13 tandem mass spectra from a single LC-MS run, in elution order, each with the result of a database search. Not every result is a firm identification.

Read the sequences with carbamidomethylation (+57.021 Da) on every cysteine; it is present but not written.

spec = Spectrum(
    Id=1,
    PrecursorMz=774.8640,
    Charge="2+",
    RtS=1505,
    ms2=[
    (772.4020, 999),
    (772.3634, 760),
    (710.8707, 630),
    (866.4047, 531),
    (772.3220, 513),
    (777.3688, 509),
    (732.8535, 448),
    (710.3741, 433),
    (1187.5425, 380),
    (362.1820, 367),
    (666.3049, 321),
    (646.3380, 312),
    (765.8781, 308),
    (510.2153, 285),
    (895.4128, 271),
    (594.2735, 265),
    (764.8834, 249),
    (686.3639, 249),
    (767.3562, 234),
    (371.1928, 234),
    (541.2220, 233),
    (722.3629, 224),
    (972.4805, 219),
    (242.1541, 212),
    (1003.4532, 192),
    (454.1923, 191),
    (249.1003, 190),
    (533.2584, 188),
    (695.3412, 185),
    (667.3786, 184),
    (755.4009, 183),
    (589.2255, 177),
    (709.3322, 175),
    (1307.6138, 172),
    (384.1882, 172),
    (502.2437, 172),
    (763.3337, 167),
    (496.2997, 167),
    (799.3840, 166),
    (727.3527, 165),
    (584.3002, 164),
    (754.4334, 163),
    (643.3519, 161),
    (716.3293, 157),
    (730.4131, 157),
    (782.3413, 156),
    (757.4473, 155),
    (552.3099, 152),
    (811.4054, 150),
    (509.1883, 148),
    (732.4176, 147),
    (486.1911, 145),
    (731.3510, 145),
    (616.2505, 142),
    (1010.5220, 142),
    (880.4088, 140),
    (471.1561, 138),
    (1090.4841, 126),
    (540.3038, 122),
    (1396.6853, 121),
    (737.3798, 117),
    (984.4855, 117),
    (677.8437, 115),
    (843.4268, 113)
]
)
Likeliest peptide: [Gln->pyro-Glu]-QHLPSHGSSSFPER [90%]
Monoisotopic mass: 1547.7117 Da | Explained intensity: 16% | Bond coverage: 5 of 13 | Protein: (thale cress) hypothetical protein (AT9943_LOCUS14297, A0A7G2EW36)
Peak identities:
mz,ion
866.4047,y8
1003.4532,y9
1090.4841,y10
1187.5425,y11
594.2735,y11²⁺
249.1003,b2
362.1820,b3
384.1882,y3-NH3
666.3049,b6-NH3

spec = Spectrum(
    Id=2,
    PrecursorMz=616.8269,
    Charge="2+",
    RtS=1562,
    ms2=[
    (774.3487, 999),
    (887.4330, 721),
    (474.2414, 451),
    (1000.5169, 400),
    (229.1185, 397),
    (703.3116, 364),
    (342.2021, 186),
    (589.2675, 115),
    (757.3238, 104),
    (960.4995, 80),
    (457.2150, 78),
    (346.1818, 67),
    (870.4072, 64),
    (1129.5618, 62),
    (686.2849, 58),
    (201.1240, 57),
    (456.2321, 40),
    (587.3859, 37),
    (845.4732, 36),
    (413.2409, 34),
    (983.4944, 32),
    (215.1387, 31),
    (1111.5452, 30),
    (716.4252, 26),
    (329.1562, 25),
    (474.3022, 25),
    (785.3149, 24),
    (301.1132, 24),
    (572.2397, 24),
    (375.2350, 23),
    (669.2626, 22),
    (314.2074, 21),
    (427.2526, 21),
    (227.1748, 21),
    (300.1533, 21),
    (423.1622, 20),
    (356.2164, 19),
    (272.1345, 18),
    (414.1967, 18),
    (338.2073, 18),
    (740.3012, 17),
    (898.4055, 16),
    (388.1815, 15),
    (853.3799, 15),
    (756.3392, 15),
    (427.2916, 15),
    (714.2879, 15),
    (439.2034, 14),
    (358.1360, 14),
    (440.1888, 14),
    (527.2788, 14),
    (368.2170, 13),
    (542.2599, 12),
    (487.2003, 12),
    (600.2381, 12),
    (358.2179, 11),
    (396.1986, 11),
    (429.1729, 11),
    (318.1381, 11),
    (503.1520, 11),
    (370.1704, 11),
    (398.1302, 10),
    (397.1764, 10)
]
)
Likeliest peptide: SGKDEEIVSLR [90%]
Monoisotopic mass: 1231.6408 Da | Explained intensity: 5% | Bond coverage: 6 of 10
Peak identities:
mz,ion
375.2350,y3
474.3022,y4
587.3859,y5
716.4252,y6
845.4732,y7
960.4995,y8
388.1815,b4
370.1704,b4-H2O

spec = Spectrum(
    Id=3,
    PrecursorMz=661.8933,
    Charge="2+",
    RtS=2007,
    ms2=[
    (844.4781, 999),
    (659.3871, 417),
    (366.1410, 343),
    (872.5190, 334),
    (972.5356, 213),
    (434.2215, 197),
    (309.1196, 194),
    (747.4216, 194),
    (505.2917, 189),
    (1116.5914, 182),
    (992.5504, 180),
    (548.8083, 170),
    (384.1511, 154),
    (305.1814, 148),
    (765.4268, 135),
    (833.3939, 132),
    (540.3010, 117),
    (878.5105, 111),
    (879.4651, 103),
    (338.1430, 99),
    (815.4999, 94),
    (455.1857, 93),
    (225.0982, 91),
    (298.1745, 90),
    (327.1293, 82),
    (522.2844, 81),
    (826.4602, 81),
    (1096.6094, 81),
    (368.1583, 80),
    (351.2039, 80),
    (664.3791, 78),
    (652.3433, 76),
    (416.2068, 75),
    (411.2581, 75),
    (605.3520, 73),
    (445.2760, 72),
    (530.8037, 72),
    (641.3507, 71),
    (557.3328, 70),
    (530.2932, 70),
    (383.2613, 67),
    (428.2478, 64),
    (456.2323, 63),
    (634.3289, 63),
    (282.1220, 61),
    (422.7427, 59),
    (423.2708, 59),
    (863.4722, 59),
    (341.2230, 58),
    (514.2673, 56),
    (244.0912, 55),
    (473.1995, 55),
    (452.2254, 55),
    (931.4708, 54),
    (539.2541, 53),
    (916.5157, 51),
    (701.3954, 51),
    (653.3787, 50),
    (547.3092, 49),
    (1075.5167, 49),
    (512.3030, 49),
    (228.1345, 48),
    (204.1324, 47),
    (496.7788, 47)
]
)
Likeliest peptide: LISHGGSLLNLAK [99%]
Monoisotopic mass: 1321.7718 Da | Explained intensity: 25% | Bond coverage: 9 of 12
Peak identities:
mz,ion
445.2760,y4
815.4999,y8
872.5190,y9
505.2917,y10²⁺
1096.6094,y11
548.8083,y11²⁺
605.3520,y12²⁺
652.3433,b7
765.4268,b8
878.5105,b9
992.5504,b10
496.7788,b10²⁺
428.2478,y4-NH3
540.3010,y11-NH3²⁺
634.3289,b7-H2O
653.3787,precursor-NH3²⁺
282.1220,int SHG

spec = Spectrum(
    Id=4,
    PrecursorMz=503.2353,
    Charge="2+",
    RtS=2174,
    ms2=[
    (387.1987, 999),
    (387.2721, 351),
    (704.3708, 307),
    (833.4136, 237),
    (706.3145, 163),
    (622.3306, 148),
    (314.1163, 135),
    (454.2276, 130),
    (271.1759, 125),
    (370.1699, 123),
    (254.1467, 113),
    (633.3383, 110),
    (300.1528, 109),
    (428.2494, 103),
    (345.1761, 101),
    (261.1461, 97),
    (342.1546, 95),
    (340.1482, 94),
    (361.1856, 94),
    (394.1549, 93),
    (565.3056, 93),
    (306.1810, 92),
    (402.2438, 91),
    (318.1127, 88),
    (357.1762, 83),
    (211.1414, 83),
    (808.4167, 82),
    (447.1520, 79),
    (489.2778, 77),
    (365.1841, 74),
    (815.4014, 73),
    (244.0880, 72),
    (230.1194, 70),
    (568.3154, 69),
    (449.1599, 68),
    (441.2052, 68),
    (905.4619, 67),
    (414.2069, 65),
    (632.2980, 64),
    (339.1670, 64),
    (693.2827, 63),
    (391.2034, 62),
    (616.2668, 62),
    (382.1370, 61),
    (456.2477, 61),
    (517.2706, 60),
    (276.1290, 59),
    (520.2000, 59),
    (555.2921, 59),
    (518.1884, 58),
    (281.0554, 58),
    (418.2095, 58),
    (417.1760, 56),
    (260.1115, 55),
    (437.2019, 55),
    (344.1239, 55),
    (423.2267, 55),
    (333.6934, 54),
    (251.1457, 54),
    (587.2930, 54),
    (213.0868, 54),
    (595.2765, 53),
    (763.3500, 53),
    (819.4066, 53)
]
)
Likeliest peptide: EGLGFDPDR [95%]
Monoisotopic mass: 1004.4563 Da | Explained intensity: 25% | Bond coverage: 4 of 8
Peak identities:
mz,ion
387.1987,y3
706.3145,y6
819.4066,y7
300.1528,b3
357.1762,b4
370.1699,y3-NH3
339.1670,b4-H2O
417.1760,int GFDP

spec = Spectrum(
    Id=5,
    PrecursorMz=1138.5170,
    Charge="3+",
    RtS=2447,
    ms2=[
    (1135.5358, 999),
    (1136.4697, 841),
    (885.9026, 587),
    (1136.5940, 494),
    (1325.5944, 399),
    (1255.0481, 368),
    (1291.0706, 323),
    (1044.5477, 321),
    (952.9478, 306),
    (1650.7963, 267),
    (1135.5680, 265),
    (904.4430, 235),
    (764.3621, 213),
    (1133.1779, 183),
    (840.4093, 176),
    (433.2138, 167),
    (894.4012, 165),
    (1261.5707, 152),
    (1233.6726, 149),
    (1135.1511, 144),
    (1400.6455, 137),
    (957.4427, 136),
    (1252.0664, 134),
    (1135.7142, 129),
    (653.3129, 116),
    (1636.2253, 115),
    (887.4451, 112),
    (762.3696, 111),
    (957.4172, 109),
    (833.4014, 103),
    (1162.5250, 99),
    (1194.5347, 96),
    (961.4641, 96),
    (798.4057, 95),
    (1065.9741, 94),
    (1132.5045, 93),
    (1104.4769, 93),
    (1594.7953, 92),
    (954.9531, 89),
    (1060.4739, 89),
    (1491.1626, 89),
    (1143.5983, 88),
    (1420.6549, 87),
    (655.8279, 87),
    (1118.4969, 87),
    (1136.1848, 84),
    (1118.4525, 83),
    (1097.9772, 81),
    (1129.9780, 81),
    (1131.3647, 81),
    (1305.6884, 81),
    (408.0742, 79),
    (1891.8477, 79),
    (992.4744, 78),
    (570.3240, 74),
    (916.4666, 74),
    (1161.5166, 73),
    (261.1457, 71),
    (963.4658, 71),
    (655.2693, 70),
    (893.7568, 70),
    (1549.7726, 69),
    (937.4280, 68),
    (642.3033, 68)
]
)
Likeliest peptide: TTMVTEVAAGEETVKDDNNNSNTVEGSDCVVK [90%]
Monoisotopic mass: 3412.5246 Da | Explained intensity: 22% | Bond coverage: 10 of 31
Peak identities:
mz,ion
764.3621,y7
992.4744,y9
1162.5250,y21²⁺
1291.0706,y24²⁺
1491.1626,y28²⁺
433.2138,b4
762.3696,b7
833.4014,b8
904.4430,b9
961.4641,b10
1891.8477,b18
1060.4739,b20²⁺
1325.5944,b25²⁺
937.4280,b18-H2O²⁺
1252.0664,b24-H2O²⁺
1132.5045,precursor-H2O³⁺

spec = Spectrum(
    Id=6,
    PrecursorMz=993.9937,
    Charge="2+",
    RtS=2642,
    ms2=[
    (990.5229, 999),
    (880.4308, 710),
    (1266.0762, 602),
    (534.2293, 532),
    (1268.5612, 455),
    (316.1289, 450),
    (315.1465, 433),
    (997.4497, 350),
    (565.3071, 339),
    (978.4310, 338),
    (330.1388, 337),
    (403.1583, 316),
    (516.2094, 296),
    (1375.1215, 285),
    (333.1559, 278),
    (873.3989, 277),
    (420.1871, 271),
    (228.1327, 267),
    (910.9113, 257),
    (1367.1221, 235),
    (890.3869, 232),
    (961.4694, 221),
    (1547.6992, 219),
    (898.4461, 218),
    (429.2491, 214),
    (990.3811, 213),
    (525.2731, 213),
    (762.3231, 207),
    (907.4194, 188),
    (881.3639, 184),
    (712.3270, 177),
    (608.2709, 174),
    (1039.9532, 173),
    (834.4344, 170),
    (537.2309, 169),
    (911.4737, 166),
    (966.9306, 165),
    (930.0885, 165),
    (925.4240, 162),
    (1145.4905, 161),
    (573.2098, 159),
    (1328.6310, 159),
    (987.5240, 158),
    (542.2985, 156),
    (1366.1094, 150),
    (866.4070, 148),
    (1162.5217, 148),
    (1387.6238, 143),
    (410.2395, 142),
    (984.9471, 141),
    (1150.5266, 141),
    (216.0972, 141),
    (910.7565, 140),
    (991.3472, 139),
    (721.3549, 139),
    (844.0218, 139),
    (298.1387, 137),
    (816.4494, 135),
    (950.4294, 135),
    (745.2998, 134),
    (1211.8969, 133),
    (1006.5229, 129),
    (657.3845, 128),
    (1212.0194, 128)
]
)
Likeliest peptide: LNPDDDKQNILLAGMSDK [90%]
Monoisotopic mass: 1985.9728 Da | Explained intensity: 11% | Bond coverage: 5 of 17
Peak identities:
mz,ion
537.2309,y5
608.2709,y6
721.3549,y7
834.4344,y8
880.4308,y16²⁺
228.1327,b2

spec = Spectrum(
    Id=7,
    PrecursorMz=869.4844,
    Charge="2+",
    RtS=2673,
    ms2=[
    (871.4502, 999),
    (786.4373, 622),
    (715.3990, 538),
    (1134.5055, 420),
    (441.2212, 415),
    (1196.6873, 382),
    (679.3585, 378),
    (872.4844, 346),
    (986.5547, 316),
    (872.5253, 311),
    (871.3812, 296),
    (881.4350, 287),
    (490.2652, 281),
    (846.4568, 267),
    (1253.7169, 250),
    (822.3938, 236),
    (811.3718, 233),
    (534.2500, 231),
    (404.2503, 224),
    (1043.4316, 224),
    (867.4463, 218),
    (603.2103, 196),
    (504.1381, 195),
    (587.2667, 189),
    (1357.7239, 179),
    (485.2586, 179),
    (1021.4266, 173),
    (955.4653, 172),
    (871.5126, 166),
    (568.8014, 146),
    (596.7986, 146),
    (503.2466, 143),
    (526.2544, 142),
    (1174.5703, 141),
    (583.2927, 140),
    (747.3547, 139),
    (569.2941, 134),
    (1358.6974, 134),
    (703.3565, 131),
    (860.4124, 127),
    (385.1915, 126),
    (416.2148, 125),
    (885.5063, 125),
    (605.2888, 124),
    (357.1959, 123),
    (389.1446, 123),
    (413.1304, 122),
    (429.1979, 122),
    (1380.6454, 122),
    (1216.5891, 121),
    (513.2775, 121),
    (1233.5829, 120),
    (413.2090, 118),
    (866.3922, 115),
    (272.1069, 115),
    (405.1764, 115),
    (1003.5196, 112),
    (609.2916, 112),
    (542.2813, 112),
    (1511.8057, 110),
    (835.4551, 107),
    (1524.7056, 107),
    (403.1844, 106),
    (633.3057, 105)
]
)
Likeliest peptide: IIEEGPITVAPQETIK [90%]
Monoisotopic mass: 1736.9560 Da | Explained intensity: 23% | Bond coverage: 7 of 15
Peak identities:
mz,ion
715.3990,y6
786.4373,y7
885.5063,y8
986.5547,y9
1196.6873,y11
1253.7169,y12
1511.8057,y14
485.2586,b4
542.2813,b5
835.4551,b8-H2O
429.1979,int IEEG
569.2941,int PQETI

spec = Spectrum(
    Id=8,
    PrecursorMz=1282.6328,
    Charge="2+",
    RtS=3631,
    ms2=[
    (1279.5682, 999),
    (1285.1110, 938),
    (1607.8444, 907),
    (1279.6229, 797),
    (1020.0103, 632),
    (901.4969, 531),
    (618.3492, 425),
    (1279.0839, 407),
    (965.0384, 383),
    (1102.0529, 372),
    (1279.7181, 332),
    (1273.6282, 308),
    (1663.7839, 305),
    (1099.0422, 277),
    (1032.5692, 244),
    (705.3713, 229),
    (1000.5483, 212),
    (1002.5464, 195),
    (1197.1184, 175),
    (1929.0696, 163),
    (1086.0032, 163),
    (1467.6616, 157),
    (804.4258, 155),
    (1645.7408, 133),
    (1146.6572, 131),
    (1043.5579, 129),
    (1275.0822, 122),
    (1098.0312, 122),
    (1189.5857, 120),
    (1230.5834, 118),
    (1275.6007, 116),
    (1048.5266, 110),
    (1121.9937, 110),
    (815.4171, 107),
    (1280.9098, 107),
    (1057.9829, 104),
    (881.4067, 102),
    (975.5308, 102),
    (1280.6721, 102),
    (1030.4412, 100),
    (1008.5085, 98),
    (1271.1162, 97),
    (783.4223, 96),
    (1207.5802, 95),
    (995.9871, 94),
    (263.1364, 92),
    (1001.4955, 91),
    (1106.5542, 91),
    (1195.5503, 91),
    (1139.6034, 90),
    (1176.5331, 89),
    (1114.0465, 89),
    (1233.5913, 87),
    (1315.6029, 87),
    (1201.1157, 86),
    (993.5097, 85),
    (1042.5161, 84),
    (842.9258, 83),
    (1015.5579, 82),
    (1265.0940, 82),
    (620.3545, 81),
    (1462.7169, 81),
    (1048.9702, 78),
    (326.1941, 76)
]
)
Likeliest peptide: TIAETVGNTVDENGYVPVICGLSR [60%]
Peak identities:
mz,ion
705.3713,y6
804.4258,y7
901.4969,y8
1000.5483,y9
1230.5834,b12
1663.7839,b16
1645.7408,b16-H2O
1273.6282,precursor-H2O²⁺

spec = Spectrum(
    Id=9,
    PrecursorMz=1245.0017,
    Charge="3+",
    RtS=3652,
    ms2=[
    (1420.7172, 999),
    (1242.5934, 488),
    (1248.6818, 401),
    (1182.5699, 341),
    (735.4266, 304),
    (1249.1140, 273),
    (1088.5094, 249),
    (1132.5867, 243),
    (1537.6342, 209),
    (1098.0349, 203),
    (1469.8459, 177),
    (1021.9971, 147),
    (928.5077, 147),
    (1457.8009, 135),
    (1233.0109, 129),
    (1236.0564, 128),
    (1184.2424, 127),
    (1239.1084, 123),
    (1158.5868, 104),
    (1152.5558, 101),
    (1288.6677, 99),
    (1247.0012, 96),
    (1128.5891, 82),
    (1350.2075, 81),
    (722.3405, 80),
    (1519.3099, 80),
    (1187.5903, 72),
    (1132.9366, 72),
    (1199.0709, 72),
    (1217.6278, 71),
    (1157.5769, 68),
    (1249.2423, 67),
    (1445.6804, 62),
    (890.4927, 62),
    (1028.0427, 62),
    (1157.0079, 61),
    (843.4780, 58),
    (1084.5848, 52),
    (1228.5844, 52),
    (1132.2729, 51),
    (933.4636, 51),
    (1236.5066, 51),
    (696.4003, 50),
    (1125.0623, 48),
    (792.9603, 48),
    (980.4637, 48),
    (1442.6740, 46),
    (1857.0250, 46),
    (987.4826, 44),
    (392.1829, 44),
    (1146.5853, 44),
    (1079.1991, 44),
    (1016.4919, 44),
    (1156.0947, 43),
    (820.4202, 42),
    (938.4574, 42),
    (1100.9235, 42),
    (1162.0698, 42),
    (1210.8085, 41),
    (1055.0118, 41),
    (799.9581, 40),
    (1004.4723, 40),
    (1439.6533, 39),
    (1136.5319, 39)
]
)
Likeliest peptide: LTWEQSELPVSRPEEIQIQPPQLPLQPQQPVK [60%]
Peak identities:
mz,ion
696.4003,y6
1469.8459,y13
735.4266,y13²⁺
987.4826,b8
1132.5867,b19²⁺
1350.2075,b23²⁺
1519.3099,b26²⁺

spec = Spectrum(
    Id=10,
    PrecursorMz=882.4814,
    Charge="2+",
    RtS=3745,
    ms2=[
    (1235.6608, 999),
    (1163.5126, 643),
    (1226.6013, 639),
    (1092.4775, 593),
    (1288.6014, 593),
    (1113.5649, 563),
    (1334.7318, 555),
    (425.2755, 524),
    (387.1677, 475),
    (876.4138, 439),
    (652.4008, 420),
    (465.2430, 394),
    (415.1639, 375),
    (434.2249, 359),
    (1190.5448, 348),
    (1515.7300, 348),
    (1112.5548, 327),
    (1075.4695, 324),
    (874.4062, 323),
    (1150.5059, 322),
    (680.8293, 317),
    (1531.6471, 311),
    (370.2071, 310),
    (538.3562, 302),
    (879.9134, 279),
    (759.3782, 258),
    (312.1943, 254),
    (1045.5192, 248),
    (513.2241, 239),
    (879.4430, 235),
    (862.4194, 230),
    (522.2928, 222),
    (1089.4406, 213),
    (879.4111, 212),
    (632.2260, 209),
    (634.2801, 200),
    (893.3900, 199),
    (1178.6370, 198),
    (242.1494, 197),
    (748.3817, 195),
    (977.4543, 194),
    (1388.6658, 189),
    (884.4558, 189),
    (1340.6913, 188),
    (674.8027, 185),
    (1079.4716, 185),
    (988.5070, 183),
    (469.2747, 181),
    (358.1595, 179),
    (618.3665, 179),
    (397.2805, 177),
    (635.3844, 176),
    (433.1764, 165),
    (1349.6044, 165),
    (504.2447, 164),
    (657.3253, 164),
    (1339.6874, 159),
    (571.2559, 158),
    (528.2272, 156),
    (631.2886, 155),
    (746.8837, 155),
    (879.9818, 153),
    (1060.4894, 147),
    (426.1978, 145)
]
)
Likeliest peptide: TPLLINPGTTVFEFSK [90%]
Monoisotopic mass: 1762.9505 Da | Explained intensity: 18% | Bond coverage: 5 of 15
Peak identities:
mz,ion
657.3253,y5
1112.5548,y10
1226.6013,y11
1339.6874,y12
312.1943,b3
425.2755,b4
538.3562,b5
652.4008,b6
635.3844,b6-NH3
397.2805,a4
1340.6913,y12+i
Likely co-fragmented peptide: FPLIFEEDSNSSLADDNSNITEGK, 3+, precursor 881.41. Ions: y4 434.2249, b5 618.3665, y7 748.3817, y8 862.4194, y9 977.4543, y10 1092.4775, y11 1163.5126

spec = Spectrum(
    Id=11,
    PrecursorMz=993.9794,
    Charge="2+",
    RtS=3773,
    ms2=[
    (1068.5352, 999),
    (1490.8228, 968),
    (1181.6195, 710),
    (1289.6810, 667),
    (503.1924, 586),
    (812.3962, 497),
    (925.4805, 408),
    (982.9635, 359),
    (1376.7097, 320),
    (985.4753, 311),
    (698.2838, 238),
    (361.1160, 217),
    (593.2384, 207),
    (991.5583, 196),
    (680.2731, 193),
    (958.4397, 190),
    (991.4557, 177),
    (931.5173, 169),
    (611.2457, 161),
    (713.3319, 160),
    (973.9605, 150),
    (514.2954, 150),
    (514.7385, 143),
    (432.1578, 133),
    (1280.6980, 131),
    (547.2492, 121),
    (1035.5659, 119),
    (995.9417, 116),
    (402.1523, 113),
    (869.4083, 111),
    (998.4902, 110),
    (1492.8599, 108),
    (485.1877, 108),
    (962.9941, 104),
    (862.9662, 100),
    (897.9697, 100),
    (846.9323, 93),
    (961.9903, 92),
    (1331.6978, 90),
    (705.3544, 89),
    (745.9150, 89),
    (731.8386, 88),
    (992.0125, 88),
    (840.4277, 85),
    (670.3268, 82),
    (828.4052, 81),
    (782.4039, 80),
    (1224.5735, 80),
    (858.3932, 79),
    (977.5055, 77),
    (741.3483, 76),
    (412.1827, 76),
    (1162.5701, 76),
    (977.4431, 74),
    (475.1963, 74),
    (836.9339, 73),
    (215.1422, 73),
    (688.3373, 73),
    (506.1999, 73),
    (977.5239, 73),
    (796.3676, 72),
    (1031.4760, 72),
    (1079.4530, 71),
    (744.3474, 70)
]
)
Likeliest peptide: FM[Oxidation]TSGASPLSPEVMEFLK [60%]
Peak identities:
mz,ion
1289.6810,y11
1376.7097,y12
846.9323,y16²⁺
611.2457,b6
698.2838,b7
547.2492,b6-CH4SO
593.2384,b6-H2O
680.2731,b7-H2O
977.4431,b10-H2O
985.4753,precursor-NH3²⁺

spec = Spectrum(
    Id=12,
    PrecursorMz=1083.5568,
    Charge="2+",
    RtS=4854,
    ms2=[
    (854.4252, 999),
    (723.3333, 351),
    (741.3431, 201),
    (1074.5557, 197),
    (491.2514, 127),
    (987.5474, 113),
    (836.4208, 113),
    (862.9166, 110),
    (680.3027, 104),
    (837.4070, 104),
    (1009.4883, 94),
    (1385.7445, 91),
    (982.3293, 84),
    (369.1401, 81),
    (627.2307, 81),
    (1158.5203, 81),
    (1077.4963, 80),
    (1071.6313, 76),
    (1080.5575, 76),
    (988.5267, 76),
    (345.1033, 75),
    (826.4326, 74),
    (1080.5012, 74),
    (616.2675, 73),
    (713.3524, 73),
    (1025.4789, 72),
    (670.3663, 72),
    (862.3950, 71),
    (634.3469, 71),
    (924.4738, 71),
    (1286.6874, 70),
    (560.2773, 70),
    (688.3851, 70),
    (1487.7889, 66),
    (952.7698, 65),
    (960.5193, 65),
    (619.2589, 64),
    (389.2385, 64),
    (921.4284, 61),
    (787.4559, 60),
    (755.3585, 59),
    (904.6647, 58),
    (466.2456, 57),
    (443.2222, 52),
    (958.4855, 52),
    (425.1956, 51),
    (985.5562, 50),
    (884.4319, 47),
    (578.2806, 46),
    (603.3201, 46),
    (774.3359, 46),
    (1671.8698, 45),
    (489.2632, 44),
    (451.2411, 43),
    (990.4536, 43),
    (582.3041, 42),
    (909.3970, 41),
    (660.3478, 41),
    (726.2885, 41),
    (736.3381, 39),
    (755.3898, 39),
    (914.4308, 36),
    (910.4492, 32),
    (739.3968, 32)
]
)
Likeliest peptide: TM[Oxidation]VFANTVEAVEAVADILEK [90%]
Monoisotopic mass: 2165.0926 Da | Explained intensity: 17% | Bond coverage: 9 of 19
Peak identities:
mz,ion
389.2385,y3
688.3851,y6
787.4559,y7
987.5474,y9
1286.6874,y12
1385.7445,y13
1671.8698,y16
680.3027,b6
1080.5012,b10
670.3663,y6-H2O
1074.5557,precursor-H2O²⁺

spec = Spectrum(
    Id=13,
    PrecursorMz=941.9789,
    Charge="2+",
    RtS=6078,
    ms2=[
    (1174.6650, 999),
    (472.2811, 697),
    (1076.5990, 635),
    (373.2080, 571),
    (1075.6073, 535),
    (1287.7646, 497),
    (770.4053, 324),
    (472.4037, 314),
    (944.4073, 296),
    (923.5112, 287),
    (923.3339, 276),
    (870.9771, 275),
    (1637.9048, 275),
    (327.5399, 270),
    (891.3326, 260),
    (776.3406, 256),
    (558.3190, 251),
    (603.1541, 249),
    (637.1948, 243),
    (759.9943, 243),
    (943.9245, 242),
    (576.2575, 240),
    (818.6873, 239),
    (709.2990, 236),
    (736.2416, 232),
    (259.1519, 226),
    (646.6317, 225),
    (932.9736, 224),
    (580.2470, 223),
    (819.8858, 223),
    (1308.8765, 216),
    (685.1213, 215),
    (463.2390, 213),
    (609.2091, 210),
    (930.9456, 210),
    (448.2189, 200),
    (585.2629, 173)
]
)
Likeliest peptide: DMSDFLVTILEFVPEK [90%]
Monoisotopic mass: 1881.9434 Da | Explained intensity: 33% | Bond coverage: 5 of 15
Peak identities:
mz,ion
373.2080,y3
472.2811,y4
1075.6073,y9
1174.6650,y10
1287.7646,y11
709.2990,b6
932.9736,precursor-H2O²⁺

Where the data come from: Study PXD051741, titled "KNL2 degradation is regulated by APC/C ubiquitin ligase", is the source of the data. Organism: Arabidopsis thaliana. GS-tagged KNL2 was affinity-purified on IgG magnetic beads from PSB-D cell extracts, separated by SDS-PAGE, and the gel lanes were sliced and digested in-gel with trypsin. Peptides were run on a C18 nanoLC coupled to a maXis plus UHR-QTOF with DDA and CID. Protease: trypsin. Spectrometer: maXis.